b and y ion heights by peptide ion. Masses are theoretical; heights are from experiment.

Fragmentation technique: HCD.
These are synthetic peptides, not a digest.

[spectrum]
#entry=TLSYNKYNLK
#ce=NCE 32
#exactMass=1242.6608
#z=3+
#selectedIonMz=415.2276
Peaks
147.113 (Intensität 87) = y1
215.139 (Intensität 42) = b2
260.197 (Intensität 32) = y2
302.171 (Intensität 3) = b3
333.203 (Intensität 4) = y5(2+)
374.240 (Intensität 48) = y3
390.224 (Intensität 34) = y6(2+)
471.756 (Intensität 39) = y7(2+)
515.272 (Intensität 100) = y8(2+)
537.303 (Intensität 90) = y4
571.814 (Intensität 13) = y9(2+)
665.398 (Intensität 51) = y5
779.441 (Intensität 97) = y6
942.504 (Intensität 13) = y7
1029.536 (Intensität 7) = y8

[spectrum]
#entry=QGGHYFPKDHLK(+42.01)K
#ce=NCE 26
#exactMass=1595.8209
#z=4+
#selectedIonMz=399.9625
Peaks
147.113 (Intensität 10) = y1
215.655 (Intensität 4) = y3(2+)
284.184 (Intensität 20) = y4(2+)
303.184 (Intensität 9) = y7(3+)
317.218 (Intensität 26) = y2
341.698 (Intensität 8) = y5(2+)
352.206 (Intensität 1) = y8(3+)
380.168 (Intensität 1) = b4
405.745 (Intensität 11) = y6(2+)
406.561 (Intensität 6) = y9(3+)
430.302 (Intensität 23) = y3
452.247 (Intensität 11) = y10(3+)
454.272 (Intensität 100) = y7(2+)
471.254 (Intensität 7) = y11(3+)
490.261 (Intensität 28) = y12(3+)
527.806 (Intensität 19) = y8(2+)
543.231 (Intensität 1) = b5
567.361 (Intensität 14) = y4
609.338 (Intensität 10) = y9(2+)
640.812 (Intensität 6) = b11(2+)
682.388 (Intensität 22) = y5
810.483 (Intensität 8) = y6
907.536 (Intensität 6) = y7

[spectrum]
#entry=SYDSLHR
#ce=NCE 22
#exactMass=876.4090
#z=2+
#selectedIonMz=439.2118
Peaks
175.119 (Intensität 10) = y1
251.103 (Intensität 24) = b2
312.178 (Intensität 10) = y2
314.164 (Intensität 10) = y5(2+)
366.130 (Intensität 12) = b3
395.696 (Intensität 17) = y6(2+)
425.262 (Intensität 7) = y3
453.162 (Intensität 2) = b4
512.294 (Intensität 26) = y4
627.321 (Intensität 100) = y5
703.305 (Intensität 2) = b6
790.384 (Intensität 2) = y6

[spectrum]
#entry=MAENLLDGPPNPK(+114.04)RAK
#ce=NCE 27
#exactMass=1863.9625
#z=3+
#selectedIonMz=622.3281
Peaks
147.113 (Intensität 2) = y1
203.085 (Intensität 31) = b2
332.127 (Intensität 11) = b3
357.224 (Intensität 2) = y5(2+)
374.251 (Intensität 1) = y3
446.170 (Intensität 7) = b4
462.772 (Intensität 1) = y7(2+)
511.299 (Intensität 14) = y8(2+)
539.809 (Intensität 63) = y9(2+)
559.254 (Intensität 10) = b5
597.323 (Intensität 47) = y10(2+)
653.865 (Intensität 87) = y11(2+)
672.339 (Intensität 2) = b6
710.407 (Intensität 35) = y12(2+)
713.442 (Intensität 9) = y5
767.428 (Intensität 60) = y13(2+)
787.365 (Intensität 2) = b7
824.417 (Intensität 2) = b14(2+)
831.950 (Intensität 100) = y14(2+)
867.468 (Intensität 93) = y15(2+)
924.537 (Intensität 7) = y7
1021.590 (Intensität 3) = y8
1078.612 (Intensität 12) = y9
1193.639 (Intensität 4) = y10
1306.723 (Intensität 1) = y11

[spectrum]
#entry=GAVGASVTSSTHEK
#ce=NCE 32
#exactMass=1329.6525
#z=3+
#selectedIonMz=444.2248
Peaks
129.066 (Intensität 34) = b2
147.113 (Intensität 21) = y1
207.111 (Intensität 6) = y3(2+)
228.134 (Intensität 14) = b3
276.155 (Intensität 9) = y2
285.156 (Intensität 8) = b4
395.190 (Intensität 12) = y7(2+)
413.214 (Intensität 19) = y3
444.725 (Intensität 11) = y8(2+)
488.241 (Intensität 16) = y9(2+)
514.262 (Intensität 12) = y4
552.270 (Intensität 6) = y11(2+)
601.294 (Intensität 20) = y5
688.326 (Intensität 47) = y6
789.374 (Intensität 100) = y7
888.442 (Intensität 19) = y8
975.474 (Intensität 19) = y9
1103.533 (Intensität 6) = y11

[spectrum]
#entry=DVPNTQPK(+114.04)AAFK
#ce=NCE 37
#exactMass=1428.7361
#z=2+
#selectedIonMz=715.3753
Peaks
147.113 (Intensität 15) = y1
215.103 (Intensität 3) = b2
294.181 (Intensität 13) = y2
365.218 (Intensität 7) = y3
388.227 (Intensität 3) = y6(2+)
436.255 (Intensität 14) = y4
608.328 (Intensität 8) = y10(2+)
678.393 (Intensität 7) = y5
775.446 (Intensität 100) = y6
903.505 (Intensität 4) = y7
1004.552 (Intensität 17) = y8
1118.595 (Intensität 12) = y9
1215.648 (Intensität 6) = y10

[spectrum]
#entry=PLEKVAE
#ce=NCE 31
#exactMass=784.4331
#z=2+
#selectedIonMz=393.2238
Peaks
148.060 (Intensität 100) = y1
211.144 (Intensität 55) = b2
219.098 (Intensität 57) = y2
340.187 (Intensität 38) = b3
446.261 (Intensität 52) = y4
468.282 (Intensität 20) = b4
575.304 (Intensität 66) = y5
688.388 (Intensität 47) = y6

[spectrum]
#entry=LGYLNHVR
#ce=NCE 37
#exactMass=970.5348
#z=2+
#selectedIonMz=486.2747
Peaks
171.113 (Intensität 15) = b2
175.119 (Intensität 48) = y1
263.148 (Intensität 10) = y4(2+)
274.187 (Intensität 24) = y2
319.690 (Intensität 15) = y5(2+)
334.176 (Intensität 14) = b3
401.222 (Intensität 11) = y6(2+)
411.246 (Intensität 36) = y3
429.733 (Intensität 13) = y7(2+)
525.289 (Intensität 100) = y4
638.373 (Intensität 87) = y5
801.437 (Intensität 28) = y6
858.458 (Intensität 82) = y7

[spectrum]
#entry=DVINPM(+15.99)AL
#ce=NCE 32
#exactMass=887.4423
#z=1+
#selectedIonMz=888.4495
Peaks
203.139 (Intensität 1) = y2
215.103 (Intensität 11) = b2
328.187 (Intensität 6) = b3
350.174 (Intensität 13) = y3
442.230 (Intensität 3) = b4
447.227 (Intensität 100) = y4
539.282 (Intensität 2) = b5
561.270 (Intensität 6) = y5
757.355 (Intensität 1) = b7

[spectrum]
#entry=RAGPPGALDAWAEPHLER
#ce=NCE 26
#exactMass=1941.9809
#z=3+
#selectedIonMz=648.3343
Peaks
175.119 (Intensität 7) = y1
228.146 (Intensität 2) = b2
277.656 (Intensität 4) = y4(2+)
285.167 (Intensität 2) = b3
304.162 (Intensität 7) = y2
326.182 (Intensität 40) = y5(2+)
360.711 (Intensität 5) = b8(2+)
390.704 (Intensität 5) = y6(2+)
417.246 (Intensität 5) = y3
418.225 (Intensität 21) = b9(2+)
426.222 (Intensität 12) = y7(2+)
453.743 (Intensität 21) = b10(2+)
479.272 (Intensität 2) = b5
519.262 (Intensität 18) = y8(2+)
536.294 (Intensität 5) = b6
546.783 (Intensität 24) = b11(2+)
554.305 (Intensität 4) = y4
554.780 (Intensität 18) = y9(2+)
582.301 (Intensität 27) = b12(2+)
607.331 (Intensität 29) = b7
612.294 (Intensität 7) = y10(2+)
646.823 (Intensität 16) = b13(2+)
651.357 (Intensität 100) = y5
668.836 (Intensität 2) = y11(2+)
695.349 (Intensität 2) = b14(2+)
704.354 (Intensität 2) = y12(2+)
720.415 (Intensität 12) = b8
763.879 (Intensität 6) = b15(2+)
780.400 (Intensität 37) = y6
781.392 (Intensität 9) = y14(2+)
820.421 (Intensität 3) = b16(2+)
835.442 (Intensität 35) = b9
851.437 (Intensität 67) = y7
884.942 (Intensität 8) = b17(2+)
906.479 (Intensität 80) = b10
1037.516 (Intensität 23) = y8
1092.558 (Intensität 11) = b11
1108.553 (Intensität 7) = y9
1163.596 (Intensität 7) = b12
1223.580 (Intensität 8) = y10
1292.638 (Intensität 17) = b13
1336.664 (Intensität 2) = y11

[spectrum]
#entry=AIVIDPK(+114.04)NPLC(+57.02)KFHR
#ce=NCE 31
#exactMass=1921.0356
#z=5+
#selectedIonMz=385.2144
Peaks
175.119 (Intensität 61) = y1
185.128 (Intensität 91) = b2
230.127 (Intensität 4) = y3(2+)
284.197 (Intensität 45) = b3
294.174 (Intensität 12) = y4(2+)
312.178 (Intensität 37) = y2
319.841 (Intensität 36) = y7(3+)
374.190 (Intensität 84) = y5(2+)
397.281 (Intensität 8) = b4
430.732 (Intensität 36) = y6(2+)
459.246 (Intensität 100) = y3
470.919 (Intensität 45) = y10(3+)
479.258 (Intensität 99) = y7(2+)
512.308 (Intensität 7) = b5
536.279 (Intensität 22) = y8(2+)
587.341 (Intensität 56) = y4
588.343 (Intensität 19) = b10(2+)
657.348 (Intensität 4) = y9(2+)
705.875 (Intensität 34) = y10(2+)
747.372 (Intensität 95) = y5
763.388 (Intensität 7) = y11(2+)
860.456 (Intensität 22) = y6
957.509 (Intensität 31) = y7
1071.552 (Intensität 15) = y8

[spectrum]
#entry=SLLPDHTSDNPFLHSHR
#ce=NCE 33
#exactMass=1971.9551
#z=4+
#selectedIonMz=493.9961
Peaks
175.119 (Intensität 26) = y1
201.123 (Intensität 62) = b2
268.638 (Intensität 28) = y4(2+)
312.178 (Intensität 10) = y2
314.207 (Intensität 3) = b3
325.180 (Intensität 9) = y5(2+)
398.714 (Intensität 3) = y6(2+)
399.210 (Intensität 48) = y3
447.241 (Intensität 31) = y7(2+)
483.232 (Intensität 18) = y12(3+)
504.262 (Intensität 14) = y8(2+)
521.575 (Intensität 7) = y13(3+)
536.269 (Intensität 100) = y4
553.926 (Intensität 34) = y14(3+)
554.602 (Intensität 13) = b15(3+)
561.776 (Intensität 2) = y9(2+)
591.620 (Intensität 8) = y15(3+)
605.292 (Intensität 10) = y10(2+)
649.353 (Intensität 68) = y5
655.815 (Intensität 20) = y11(2+)
724.345 (Intensität 11) = y12(2+)
781.858 (Intensität 8) = y13(2+)
796.421 (Intensität 19) = y6
830.385 (Intensität 5) = y14(2+)
831.400 (Intensität 1) = b15(2+)
893.474 (Intensität 18) = y7
1007.517 (Intensität 5) = y8
1122.544 (Intensität 1) = y9
1209.576 (Intensität 5) = y10
1310.624 (Intensität 3) = y11